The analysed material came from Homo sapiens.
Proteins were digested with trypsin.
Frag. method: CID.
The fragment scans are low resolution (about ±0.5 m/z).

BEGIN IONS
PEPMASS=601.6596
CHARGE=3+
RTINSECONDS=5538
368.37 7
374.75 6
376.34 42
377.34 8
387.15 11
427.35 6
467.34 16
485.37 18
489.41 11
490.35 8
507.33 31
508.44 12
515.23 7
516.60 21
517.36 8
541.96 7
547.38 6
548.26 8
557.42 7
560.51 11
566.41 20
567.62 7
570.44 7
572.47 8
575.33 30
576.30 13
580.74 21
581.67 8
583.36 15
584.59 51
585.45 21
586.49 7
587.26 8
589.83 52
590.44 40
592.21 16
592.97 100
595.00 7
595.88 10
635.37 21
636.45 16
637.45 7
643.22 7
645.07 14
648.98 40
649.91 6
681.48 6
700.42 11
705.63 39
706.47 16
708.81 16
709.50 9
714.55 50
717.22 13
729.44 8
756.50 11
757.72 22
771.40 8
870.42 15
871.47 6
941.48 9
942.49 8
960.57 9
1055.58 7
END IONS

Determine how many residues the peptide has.
The peptide is 14 residues long.

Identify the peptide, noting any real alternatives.
DSAIQQQVANLQMK[TMT6plex]
Confidence: very strong

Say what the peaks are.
{"376.34": "y1", "507.33": "y2", "635.37": "y3", "374.75": "y4^2", "467.34": "y6^2", "580.74": "y8^2", "645.07": "y9^2", "708.81": "y10^2", "387.15": "b4", "515.23": "b5", "643.22": "b6", "771.40": "b7", "870.42": "b8", "941.48": "b9", "1055.58": "b10", "584.59": "b11^2", "648.98": "b12^2", "714.55": "b13^2", "705.63": "b13-18^2", "595.88": "precursor-18^3", "508.44": "y2 isotope", "871.47": "b8 isotope"}

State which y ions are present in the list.
y1, y2, y3, y4, y6, y8, y9 and y10.

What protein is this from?
Cytoplasmic dynein 1 heavy chain 1 (DYNC1H1, Q14204), residues 1229 to 1242.

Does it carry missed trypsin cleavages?
No missed sites.

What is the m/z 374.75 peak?
The m/z 374.75 peak is y4^2, meaning the last 4 residues (LQMK), charge 2+.